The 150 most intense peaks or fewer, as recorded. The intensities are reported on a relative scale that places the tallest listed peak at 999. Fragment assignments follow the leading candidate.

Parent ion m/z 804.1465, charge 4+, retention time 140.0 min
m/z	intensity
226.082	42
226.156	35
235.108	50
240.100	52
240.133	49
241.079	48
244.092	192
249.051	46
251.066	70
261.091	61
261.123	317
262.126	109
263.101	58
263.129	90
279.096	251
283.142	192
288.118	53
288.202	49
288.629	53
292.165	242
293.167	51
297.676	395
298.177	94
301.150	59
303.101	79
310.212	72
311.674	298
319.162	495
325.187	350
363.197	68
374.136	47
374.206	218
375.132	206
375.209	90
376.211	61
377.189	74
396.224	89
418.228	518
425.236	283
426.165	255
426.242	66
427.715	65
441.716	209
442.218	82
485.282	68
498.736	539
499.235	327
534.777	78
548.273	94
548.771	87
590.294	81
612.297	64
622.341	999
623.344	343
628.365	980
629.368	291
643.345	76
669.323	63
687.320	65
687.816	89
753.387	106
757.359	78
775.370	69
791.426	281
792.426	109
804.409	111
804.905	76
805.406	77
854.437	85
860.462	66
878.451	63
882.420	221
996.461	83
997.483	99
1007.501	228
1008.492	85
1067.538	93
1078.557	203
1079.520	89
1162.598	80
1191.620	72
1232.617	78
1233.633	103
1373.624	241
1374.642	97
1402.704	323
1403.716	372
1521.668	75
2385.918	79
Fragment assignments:
  319.162 y3 +DGK
  418.228 y4 +V
  628.365 y6 +PI
  791.426 y7 +Y
  396.224 y7++
  1007.501 y9 +SE
  1078.557 y10 +A
  1191.620 y11 +L
  1402.704 y13 +PN
  485.282 b5
  622.341 b6 +H
  311.674 b6++
  753.387 b7 +M
  377.189 b7++
  882.420 b8 +E
  441.716 b8++
  996.461 b9 +N
  498.736 b9++
  548.273 b10++ +V
  1373.624 b12 +YD
  687.320 b12++
  301.150 y3-H2O
  226.082 internal-EN-H2O
  226.156 internal-KP
  235.108 internal-DF-CO
  244.092 internal-EN
  261.091 internal-ME
  261.123 internal-YP
  263.101 internal-DF
  279.096 internal-YD
  288.118 internal-ASE
  292.165 internal-YK
  310.212 internal-PIV
  325.187 internal-PNL
  374.206 internal-YPI
  375.132 internal-MEN
  425.236 internal-PIVD
  426.165 internal-YDF
  612.297 internal-PNLASE
  262.126 internal-YP isotope
  293.167 internal-YK isotope
  375.209 internal-YPI isotope
  426.242 internal-PIVD isotope
  442.218 b8++ isotope
  499.235 b9++ isotope
  548.771 b10++ isotope
  623.344 b6 isotope
  629.368 y6 isotope
  687.816 b12++ isotope
  792.426 y7 isotope
  1403.716 y13 isotope
Peptide candidates: {"GLRGTHMENVYDFYKPNLASEYPIVDGK": "99%"}
Modified residues: none | Molecular formula: C145H217N37O44S | Mass error: -1.0 ppm | From protein: Hydroxymethylglutaryl-CoA synthase, mitochondrial (HMGCS2, P54868) | Residues: 229-256 | Species: Homo sapiens | Observed mass: 3212.557 Da

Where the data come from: The sample analysed here came from Homo sapiens. Conditions of this sample: material: colon mucosa biopsy; clinical group: rheumatoid arthritis, gastrointestinal healthy; method: label-free LC-MS/MS, Q Exactive Plus, positive DDA. Proteolysis: trypsin. Fragmentation | HCD.